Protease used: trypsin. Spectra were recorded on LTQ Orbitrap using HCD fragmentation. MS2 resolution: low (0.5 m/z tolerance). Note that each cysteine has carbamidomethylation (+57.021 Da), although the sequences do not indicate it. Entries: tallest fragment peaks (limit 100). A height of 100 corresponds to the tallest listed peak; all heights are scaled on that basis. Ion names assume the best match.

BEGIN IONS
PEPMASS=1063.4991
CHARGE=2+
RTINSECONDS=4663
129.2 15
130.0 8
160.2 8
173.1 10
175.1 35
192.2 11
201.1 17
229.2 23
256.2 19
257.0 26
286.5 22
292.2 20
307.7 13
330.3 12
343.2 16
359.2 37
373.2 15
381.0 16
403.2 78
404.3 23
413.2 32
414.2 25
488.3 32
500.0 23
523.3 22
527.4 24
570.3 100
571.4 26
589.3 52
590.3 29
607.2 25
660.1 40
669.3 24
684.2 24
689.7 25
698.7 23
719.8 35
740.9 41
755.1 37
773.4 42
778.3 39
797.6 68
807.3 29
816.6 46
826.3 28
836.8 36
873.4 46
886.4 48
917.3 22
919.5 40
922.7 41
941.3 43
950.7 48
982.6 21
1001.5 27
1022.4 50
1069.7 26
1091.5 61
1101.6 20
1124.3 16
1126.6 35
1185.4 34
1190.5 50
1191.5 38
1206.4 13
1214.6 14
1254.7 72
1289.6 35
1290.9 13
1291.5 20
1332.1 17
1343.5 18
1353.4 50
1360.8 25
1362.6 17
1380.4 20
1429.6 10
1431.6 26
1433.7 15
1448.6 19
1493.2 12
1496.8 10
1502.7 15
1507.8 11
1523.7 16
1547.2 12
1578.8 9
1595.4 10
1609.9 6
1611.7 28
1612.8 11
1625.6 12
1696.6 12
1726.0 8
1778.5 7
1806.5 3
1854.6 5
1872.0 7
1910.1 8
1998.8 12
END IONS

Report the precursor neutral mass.
First m/z − 1.00728, then × 2: 2124.984 Da.

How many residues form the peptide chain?
20 amino acid residues.

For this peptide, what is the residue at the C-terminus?
Arginine, i.e. R.

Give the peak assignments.
y1+ +R at 175.1, y3+ +PS at 359.2, y5+ +PN at 570.3, y6+ +V at 669.3, y7+ +M(ox) at 816.6, y8+ +G at 873.4, y10+ +AM(ox) at 1091.5, y11+ +Y at 1254.7, b4+ at 403.2, b8+ at 773.4, b3-H2O+ at 256.2, a5+ at 488.3, b4+ isotope at 404.3, y5+ isotope at 571.4

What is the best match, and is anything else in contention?
SSVEIDAAVYAM(ox)GM(ox)VPNPSR
Probability: 99%
Could also be: -